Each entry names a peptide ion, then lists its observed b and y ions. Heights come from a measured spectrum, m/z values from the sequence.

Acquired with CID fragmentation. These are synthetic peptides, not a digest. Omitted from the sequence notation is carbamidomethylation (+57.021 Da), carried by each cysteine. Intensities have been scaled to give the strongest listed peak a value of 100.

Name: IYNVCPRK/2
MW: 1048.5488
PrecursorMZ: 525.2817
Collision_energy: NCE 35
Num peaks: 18
147.113 1 y1
277.155 18 b2
280.652 1 y4^2
303.214 1 y2
330.187 2 y5^2
387.208 44 y6^2
391.198 26 b3
400.267 27 y3
452.229 2 b7^2
468.740 76 y7^2
490.266 9 b4
560.297 63 y4
650.297 5 b5
659.366 38 y5
747.349 1 b6
773.409 100 y6
903.451 6 b7
936.472 10 y7

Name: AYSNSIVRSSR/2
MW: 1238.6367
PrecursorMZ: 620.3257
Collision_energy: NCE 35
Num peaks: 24
175.119 1 y1
235.108 2 b2
262.151 1 y2
302.680 1 y5^2
322.140 1 b3
349.183 5 y3
359.222 2 y6^2
402.738 100 y7^2
436.183 1 b4
446.238 1 b8^2
503.275 5 y9^2
505.284 3 y4
523.215 1 b5
533.270 1 b10^2
604.353 2 y5
636.299 1 b6
717.437 2 y6
735.367 1 b7
804.469 2 y7
891.468 2 b8
918.512 1 y8
978.500 1 b9
1005.544 1 y9
1065.532 3 b10

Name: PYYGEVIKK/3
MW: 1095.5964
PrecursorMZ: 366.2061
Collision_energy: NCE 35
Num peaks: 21
138.108 1 y2^2
147.113 7 y1
194.650 6 y3^2
244.184 37 y4^2
261.123 12 b2
275.208 12 y2
308.705 1 y5^2
337.216 5 y6^2
388.292 40 y3
418.747 100 y7^2
424.187 5 b3
475.753 1 b8^2
481.208 12 b4
487.360 19 y4
500.279 40 y8^2
610.251 36 b5
616.403 3 y5
673.424 16 y6
709.319 7 b6
822.403 1 b7
836.488 2 y7

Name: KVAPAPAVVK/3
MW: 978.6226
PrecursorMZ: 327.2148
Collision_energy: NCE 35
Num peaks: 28
114.589 1 b2^2
147.113 3 y1
150.108 1 b3^2
173.128 5 y3^2
198.634 7 b4^2
208.647 1 y4^2
228.171 1 b2
234.152 14 b5^2
246.181 1 y2
257.173 100 y5^2
282.679 7 b6^2
299.208 6 b3
318.197 5 b7^2
341.218 1 y7^2
345.250 8 y3
367.732 4 b8^2
376.737 1 y8^2
396.261 24 b4
416.287 14 y4
417.266 7 b9^2
467.298 49 b5
513.340 45 y5
564.350 1 b6
584.377 1 y6
635.388 1 b7
681.429 1 y7
734.456 1 b8
833.524 1 b9

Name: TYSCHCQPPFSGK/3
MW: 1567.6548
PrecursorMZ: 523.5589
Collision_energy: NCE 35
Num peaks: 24
204.134 1 y2
265.118 10 b2
268.147 1 y5^2
291.166 1 y3
316.674 3 y6^2
325.124 1 b5^2
352.150 1 b3
469.168 5 b7^2
517.695 40 b8^2
529.248 1 y9^2
535.287 2 y5
609.263 3 y10^2
632.340 8 y6
639.755 1 b10^2
649.240 1 b5
652.779 100 y11^2
683.271 1 b11^2
711.782 1 b12^2
734.311 5 y12^2
760.399 1 y7
809.271 1 b6
920.429 1 y8
937.329 1 b7
1057.488 1 y9

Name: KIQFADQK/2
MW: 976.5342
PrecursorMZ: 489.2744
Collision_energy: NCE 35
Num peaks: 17
147.113 8 y1
231.121 1 y4^2
242.186 6 b2
259.160 1 b4^2
275.171 1 y2
368.685 1 y6^2
390.198 1 y3
416.222 1 b7^2
425.227 100 y7^2
461.235 4 y4
517.313 1 b4
588.350 1 b5
608.304 1 y5
703.377 2 b6
736.362 12 y6
831.436 49 b7
849.446 7 y7

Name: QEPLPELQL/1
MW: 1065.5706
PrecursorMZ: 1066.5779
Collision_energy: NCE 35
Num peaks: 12
355.161 1 b3
373.245 3 y3
468.245 18 b4
502.287 1 y4
565.298 1 b5
599.340 100 y5
694.341 4 b6
712.424 1 y6
807.425 21 b7
809.477 100 y7
935.483 43 b8
938.519 2 y8

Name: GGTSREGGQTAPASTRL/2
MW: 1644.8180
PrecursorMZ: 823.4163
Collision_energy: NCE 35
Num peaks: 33
288.203 1 y2
303.130 1 b4
389.251 3 y3
459.231 14 b5
466.215 1 b10^2
476.283 6 y4
501.272 1 y10^2
501.734 1 b11^2
547.320 3 y5
550.260 2 b12^2
588.274 18 b6
594.304 1 y12^2
629.295 3 b14^2
644.373 60 y6
645.295 27 b7
672.355 5 y13^2
702.317 7 b8
715.410 28 y7
715.871 28 y14^2
757.869 100 b16^2
794.906 2 y16^2
816.457 10 y8
830.375 6 b9
931.423 13 b10
944.516 6 y9
1001.537 9 y10
1002.460 70 b11
1058.559 41 y11
1099.513 1 b12
1170.550 19 b13
1187.601 25 y12
1257.582 5 b14
1358.630 4 b15

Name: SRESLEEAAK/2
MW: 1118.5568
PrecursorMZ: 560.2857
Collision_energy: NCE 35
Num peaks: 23
218.150 14 y2
244.140 7 b2
274.140 1 y5^2
287.153 1 b5^2
289.187 25 y3
351.674 2 b6^2
373.183 5 b3
374.198 2 y7^2
416.196 8 b7^2
418.230 27 y4
451.714 11 b8^2
460.215 7 b4
487.233 6 b9^2
516.770 8 y9^2
547.272 7 y5
573.299 10 b5
660.356 8 y6
702.342 48 b6
747.388 10 y7
831.384 65 b7
876.431 18 y8
902.421 56 b8
973.458 100 b9

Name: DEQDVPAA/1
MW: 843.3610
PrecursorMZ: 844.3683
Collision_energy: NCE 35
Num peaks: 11
245.077 1 b2
258.145 1 y3
357.213 1 y4
373.135 4 b3
472.240 1 y5
488.162 13 b4
587.231 100 b5
600.299 1 y6
684.284 1 b6
729.341 1 y7
755.321 4 b7

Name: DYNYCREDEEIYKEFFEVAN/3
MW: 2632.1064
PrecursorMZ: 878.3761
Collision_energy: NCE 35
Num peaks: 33
279.098 1 b2
303.166 1 y3
393.140 1 b3
432.209 2 y4
501.193 1 b7^2
556.204 1 b4
579.277 2 y5
623.227 2 b9^2
630.319 1 y10^2
687.749 6 b10^2
716.234 1 b5
726.346 3 y6
744.291 13 b11^2
759.362 8 y12^2
825.822 7 b12^2
889.870 2 b13^2
954.391 7 b14^2
983.483 2 y8
1027.925 36 b15^2
1039.462 2 y16^2
1101.460 36 b16^2
1116.405 2 b8
1146.547 3 y9
1165.981 100 b17^2
1215.515 37 b18^2
1245.448 1 b9
1251.034 16 b19^2
1259.547 1 y19^2
1259.631 1 y10
1374.490 1 b10
1388.673 1 y11
1487.574 2 b11
1650.638 1 b12

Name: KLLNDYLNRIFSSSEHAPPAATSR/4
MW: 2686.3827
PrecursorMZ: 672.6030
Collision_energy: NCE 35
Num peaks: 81
235.160 1 b4^2
242.186 1 b2
253.140 1 y5^2
262.151 1 y2
301.666 11 y6^2
303.163 1 y9^3
346.177 1 y10^3
350.193 82 y7^2
355.270 1 b3
363.199 1 y3
374.205 1 b6^2
375.188 1 y11^3
377.549 1 b9^3
385.711 2 y8^2
404.199 1 y12^3
415.243 1 b10^3
433.209 1 y13^3
434.236 5 y4
454.241 5 y9^2
464.266 1 b11^3
469.313 1 b4
482.232 1 y14^3
493.277 1 b12^3
505.273 9 y5
522.288 1 b13^3
551.298 1 b14^3
562.278 1 y11^2
565.819 2 b9^2
571.960 2 y16^3
584.340 8 b5
594.312 1 b15^3
602.326 30 y6
605.794 5 y12^2
622.362 2 b10^2
647.669 4 y18^3
649.310 4 y13^2
663.678 18 b17^3
695.896 4 b11^2
696.029 4 b18^3
699.378 92 y7
702.024 21 y19^3
728.380 1 b19^3
739.412 2 b12^2
747.404 2 b6
770.416 15 y8
775.738 3 b21^3
778.380 14 y21^3
779.386 5 y15^2
782.928 4 b13^2
809.420 2 b22^3
816.075 10 y22^3
826.444 3 b14^2
838.431 3 b23^3
853.770 41 y23^3
857.437 2 y16^2
860.488 3 b7
890.965 50 b15^2
907.474 2 y9
914.458 1 y17^2
959.495 17 b16^2
971.000 1 y18^2
974.531 1 b8
995.013 100 b17^2
1036.517 1 y10
1043.539 1 b18^2
1052.532 1 y19^2
1110.046 1 y20^2
1123.549 1 y11
1127.584 1 b20^2
1130.632 1 b9
1163.103 1 b21^2
1167.067 1 y21^2
1210.581 1 y12
1213.627 1 b22^2
1223.609 1 y22^2
1243.716 1 b10
1297.613 1 y13
1390.784 1 b11
1444.682 1 y14
1557.766 1 y15
1780.923 1 b15